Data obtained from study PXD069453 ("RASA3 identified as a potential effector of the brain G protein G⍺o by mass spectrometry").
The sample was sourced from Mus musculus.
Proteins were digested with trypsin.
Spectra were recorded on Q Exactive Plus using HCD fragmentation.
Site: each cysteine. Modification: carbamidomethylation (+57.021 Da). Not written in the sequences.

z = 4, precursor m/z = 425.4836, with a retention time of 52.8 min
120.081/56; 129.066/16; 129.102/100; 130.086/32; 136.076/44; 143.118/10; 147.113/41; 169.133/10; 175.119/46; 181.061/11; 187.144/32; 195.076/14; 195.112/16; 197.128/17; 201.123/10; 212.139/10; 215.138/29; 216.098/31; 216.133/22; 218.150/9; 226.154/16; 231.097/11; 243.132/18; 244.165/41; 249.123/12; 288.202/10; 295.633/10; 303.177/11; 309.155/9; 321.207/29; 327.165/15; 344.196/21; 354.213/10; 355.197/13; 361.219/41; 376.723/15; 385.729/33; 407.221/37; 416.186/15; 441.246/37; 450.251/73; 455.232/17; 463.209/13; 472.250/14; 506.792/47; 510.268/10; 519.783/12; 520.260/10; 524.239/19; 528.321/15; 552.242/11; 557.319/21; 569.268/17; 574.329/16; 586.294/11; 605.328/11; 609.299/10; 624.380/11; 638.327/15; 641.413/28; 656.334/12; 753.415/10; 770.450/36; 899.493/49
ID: KSQQNTLEELRQPK (confidence 99%)
Mods: none; Molecular formula: C71H123N23O25; Monoisotopic mass: 1697.9060 Da; Precursor mass error: -0.4 ppm; Backbone bonds with an ion: 11 of 13; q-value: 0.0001; Species: Mus musculus
Explained peaks: 129.102 y1-H2O, 130.086 y1-NH3, 147.113 y1, 187.144 internal TL-CO, 197.128 internal TL-H2O, 215.138 internal TL, 216.098 internal SQ, 216.133 b2, 226.154 y2-H2O, 243.132 internal LE, 244.165 y2, 321.207 y5²⁺, 327.165 b3-NH3, 344.196 b3, 354.213 y3-H2O, 355.197 y3-NH3, 376.723 y6-H2O²⁺, 385.729 y6²⁺, 441.246 y7-H2O²⁺, 450.251 y7²⁺, 472.250 b4, 506.792 y8²⁺, 528.321 y4, 557.319 y9²⁺, 569.268 b5-NH3, 586.294 b5, 605.328 y10-H2O²⁺, 624.380 y5-NH3, 641.413 y5, 770.450 y6, 899.493 y7